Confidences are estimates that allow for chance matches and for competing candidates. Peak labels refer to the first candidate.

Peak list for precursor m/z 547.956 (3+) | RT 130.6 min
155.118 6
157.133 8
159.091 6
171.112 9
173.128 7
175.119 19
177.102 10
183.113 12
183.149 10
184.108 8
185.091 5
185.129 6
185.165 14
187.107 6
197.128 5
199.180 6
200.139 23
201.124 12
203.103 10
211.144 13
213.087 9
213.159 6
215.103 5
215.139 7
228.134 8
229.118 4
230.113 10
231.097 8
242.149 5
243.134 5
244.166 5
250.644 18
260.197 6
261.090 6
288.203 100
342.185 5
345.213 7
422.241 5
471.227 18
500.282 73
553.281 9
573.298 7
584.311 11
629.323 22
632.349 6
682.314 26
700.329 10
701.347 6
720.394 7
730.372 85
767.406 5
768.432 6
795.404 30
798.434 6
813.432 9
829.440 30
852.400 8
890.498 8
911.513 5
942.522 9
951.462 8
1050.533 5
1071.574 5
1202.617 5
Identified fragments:
y1: 175.119
y2: 288.203
y4: 500.282
y4(2+): 250.644
y5: 629.323
y6: 730.372
y7: 829.440
y8: 942.522
y9: 1071.574
y10: 1202.617
b3: 230.113
b7: 700.329
b5-H2O: 422.241
b6-H2O: 553.281
b7-H2O: 682.314
b8-H2O: 795.404
int(VT-CO): 173.128
int(VT-H2O): 183.113
int(PL-CO): 183.149
int(PD-CO): 185.091
int(IV-CO): 185.165
int(VT): 201.124
int(TE-CO): 203.103
int(PL): 211.144
int(PD): 213.087
int(IV): 213.159
int(EI-CO): 215.139
int(DI): 229.118
int(TE): 231.097
int(EI): 243.134
int(ME): 261.090
int(PLM): 342.185
int(PLME): 471.227
int(PLMEI): 584.311
First choice: AGTPLMEIVTEPDIR
Confidence in the match: high
Modified residues: none
Chemical formula: C71H120N18O24S
Source protein: Aspartyl/glutamyl-tRNA(Asn/Gln) amidotransferase subunit B (gatB, O66766)
Position in protein: 147-161
Order taken from the database: A1-T3, P4-L5, P12-D13

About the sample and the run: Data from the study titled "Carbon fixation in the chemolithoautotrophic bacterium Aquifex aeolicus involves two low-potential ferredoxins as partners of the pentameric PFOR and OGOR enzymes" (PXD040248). Organism: Aquifex aeolicus. Sample conditions: strain: VF5; material: cells; medium: SME mineral medium with thiosulfate under H2/CO2; time: late exponential phase; extract: total protein extract (5% SDS), S-Trap digestion. Proteolysis: trypsin. The spectra come from Q Exactive, and fragmentation was by HCD.